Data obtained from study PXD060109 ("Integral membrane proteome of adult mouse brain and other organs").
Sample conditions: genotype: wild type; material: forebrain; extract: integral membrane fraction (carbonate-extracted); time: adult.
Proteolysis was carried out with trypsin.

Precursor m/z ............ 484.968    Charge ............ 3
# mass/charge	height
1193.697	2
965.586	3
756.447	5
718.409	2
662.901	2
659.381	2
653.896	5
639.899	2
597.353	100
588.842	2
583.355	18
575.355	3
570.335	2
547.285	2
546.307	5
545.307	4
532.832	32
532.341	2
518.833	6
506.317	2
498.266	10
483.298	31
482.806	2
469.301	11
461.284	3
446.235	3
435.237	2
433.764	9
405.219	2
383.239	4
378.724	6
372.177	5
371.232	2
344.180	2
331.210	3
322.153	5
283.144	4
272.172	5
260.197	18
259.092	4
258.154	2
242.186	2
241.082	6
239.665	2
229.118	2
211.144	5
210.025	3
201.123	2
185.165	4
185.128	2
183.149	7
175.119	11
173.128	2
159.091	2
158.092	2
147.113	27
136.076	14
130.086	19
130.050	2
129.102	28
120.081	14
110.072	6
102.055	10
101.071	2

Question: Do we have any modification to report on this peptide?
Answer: No modification to report.

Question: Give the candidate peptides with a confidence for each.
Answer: RRPILETVVEIK 99%

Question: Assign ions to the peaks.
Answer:
102.06: imm. E
129.10: y1-H2O
130.09: y1-NH3
147.11: y1
173.13: int(TV-CO)
183.15: int(PI-CO)
201.12: int(TV)
211.14: int(PI)
229.12: int(VE)
242.19: y2-H2O
260.20: y2
344.18: int(LET)
371.23: y3-H2O
383.24: b6 2+
433.76: b7 2+
483.30: b8 2+
506.32: b4-NH3
532.83: b9 2+
588.84: b10-NH3 2+
597.35: b10 2+
639.90: y11-H2O 2+
653.90: b11 2+
965.59: b8
1193.70: b10

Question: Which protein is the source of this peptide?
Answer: Disks large homolog 2 (Dlg2, Q91XM9), residues 184 to 195.

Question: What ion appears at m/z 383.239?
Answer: m/z 383.239 is b6 2+: the first 6 residues (RRPILE), charge 2+.